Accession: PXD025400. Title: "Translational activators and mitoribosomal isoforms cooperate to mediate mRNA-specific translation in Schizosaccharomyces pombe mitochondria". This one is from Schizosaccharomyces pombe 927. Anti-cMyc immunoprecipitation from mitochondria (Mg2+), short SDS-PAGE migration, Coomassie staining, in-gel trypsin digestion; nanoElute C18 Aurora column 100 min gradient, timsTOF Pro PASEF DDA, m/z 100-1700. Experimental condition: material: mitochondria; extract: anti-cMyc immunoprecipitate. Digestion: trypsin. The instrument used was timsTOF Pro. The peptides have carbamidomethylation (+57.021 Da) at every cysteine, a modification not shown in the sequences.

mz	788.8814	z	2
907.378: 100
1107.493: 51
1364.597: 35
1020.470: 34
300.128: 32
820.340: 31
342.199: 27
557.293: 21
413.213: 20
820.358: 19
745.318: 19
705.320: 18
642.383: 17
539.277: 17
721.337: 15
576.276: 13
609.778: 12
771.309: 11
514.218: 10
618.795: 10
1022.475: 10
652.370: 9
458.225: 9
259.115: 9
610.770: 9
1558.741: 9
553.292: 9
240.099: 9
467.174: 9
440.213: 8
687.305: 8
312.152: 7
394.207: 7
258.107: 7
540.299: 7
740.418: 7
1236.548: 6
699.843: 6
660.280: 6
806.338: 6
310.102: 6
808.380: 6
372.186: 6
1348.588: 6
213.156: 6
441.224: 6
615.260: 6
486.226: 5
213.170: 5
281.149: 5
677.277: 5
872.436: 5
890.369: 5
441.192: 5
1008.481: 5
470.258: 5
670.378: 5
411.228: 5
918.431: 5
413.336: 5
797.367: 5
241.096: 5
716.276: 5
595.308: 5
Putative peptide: VLEQSLSDEYIHGS (99%)
Molecular formula: C68H105N17O26
Calculated mass: 1575.7417 Da
Error: +4.2 ppm
Matched intensity: 60%
Protein: Oxysterol-binding protein-like protein 1 (obp1, O94512)
Taxon: Schizosaccharomyces pombe
Peak annotations: 300.128 y3, 413.213 y4, 576.276 y5, 705.320 y6, 820.340 y7, 907.378 y8, 1020.470 y9, 1107.493 y10, 1364.597 y12, 213.156 b2, 342.199 b3, 470.258 b4, 557.293 b5, 670.378 b6, 872.436 b8, 687.305 y6-H2O, 539.277 b5-H2O, 652.370 b6-H2O, 642.383 a6, 240.099 internal EQ-H2O, 258.107 internal EQ, 458.225 internal LEQS